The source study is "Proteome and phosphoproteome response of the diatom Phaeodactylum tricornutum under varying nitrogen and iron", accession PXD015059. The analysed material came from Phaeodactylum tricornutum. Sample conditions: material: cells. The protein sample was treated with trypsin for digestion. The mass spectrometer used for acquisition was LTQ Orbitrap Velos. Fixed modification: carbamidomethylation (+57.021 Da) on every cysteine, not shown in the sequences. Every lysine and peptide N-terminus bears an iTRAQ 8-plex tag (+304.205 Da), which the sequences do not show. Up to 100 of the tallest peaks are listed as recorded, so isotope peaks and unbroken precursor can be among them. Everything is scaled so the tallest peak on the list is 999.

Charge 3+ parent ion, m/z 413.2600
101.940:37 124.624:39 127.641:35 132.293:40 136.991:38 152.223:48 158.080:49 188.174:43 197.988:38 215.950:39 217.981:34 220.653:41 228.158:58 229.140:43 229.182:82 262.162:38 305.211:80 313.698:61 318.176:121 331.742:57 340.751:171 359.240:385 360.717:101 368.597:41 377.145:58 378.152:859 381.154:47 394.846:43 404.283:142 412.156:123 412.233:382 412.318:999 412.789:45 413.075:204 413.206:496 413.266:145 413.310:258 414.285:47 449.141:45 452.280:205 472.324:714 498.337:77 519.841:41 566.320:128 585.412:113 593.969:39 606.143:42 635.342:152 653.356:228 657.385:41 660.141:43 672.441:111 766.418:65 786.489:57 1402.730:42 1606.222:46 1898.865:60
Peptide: FNSLILAR
Confidence: 0.95
Error: +6.8 ppm
Share of listed intensity explained: 28%
Neutral mass: 1236.758 Da
Ions assigned: 472.324 [y4], 359.240 [y3], 653.356 [b3], 452.280 [b1], 635.342 [b3-H2O], 566.320 [b2], 585.412 [y5], 672.441 [y6], 305.211 [tag ion], 786.489 [y7]